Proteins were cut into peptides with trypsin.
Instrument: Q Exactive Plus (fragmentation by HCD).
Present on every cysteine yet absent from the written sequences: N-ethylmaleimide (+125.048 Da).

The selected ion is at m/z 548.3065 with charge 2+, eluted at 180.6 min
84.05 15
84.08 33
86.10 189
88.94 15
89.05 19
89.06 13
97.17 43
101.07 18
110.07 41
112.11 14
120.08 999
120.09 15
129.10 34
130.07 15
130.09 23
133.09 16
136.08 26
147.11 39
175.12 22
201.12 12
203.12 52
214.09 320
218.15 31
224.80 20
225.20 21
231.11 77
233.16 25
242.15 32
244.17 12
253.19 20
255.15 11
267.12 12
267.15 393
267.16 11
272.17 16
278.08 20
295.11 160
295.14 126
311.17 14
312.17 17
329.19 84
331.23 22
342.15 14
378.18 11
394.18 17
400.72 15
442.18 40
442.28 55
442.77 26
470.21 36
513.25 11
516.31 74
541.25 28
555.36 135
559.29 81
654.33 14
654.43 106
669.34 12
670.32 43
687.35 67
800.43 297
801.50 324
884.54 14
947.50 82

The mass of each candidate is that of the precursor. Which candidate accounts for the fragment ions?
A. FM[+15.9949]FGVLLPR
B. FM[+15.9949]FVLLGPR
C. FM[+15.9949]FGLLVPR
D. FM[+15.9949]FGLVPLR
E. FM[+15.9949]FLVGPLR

Answer: B
Totals of matched b and y ions: 6 for A, 11 for B, 6 for C, 5 for D and 7 for E.

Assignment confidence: 0.99
Explained peaks: Imm-L/I = 86.10 | Imm-F = 120.08 | y1 = 175.12 | b2-64 = 231.11 | y2-17 = 255.15 | a2 = 267.12 | y2 = 272.17 | b2 = 295.11 | y3-17 = 312.17 | y3 = 329.19 | b3-64 = 378.18 | int M[+15.9949]FV = 394.18 | b3 = 442.18 | y4 = 442.28 | a4 = 513.25 | parent-64^2+ = 516.31 | b4 = 541.25 | y5 = 555.36 | b5 = 654.33 | y6 = 654.43 | y7 = 801.50 | y8-64 = 884.54
Probably mixed in: FFLQCLAK [z=2] - y1 = 147.11 | y2 = 218.15 | b2 = 295.14 | y3 = 331.23 | y4 = 559.29 | y5 = 687.35 | y6 = 800.43 | y7 = 947.50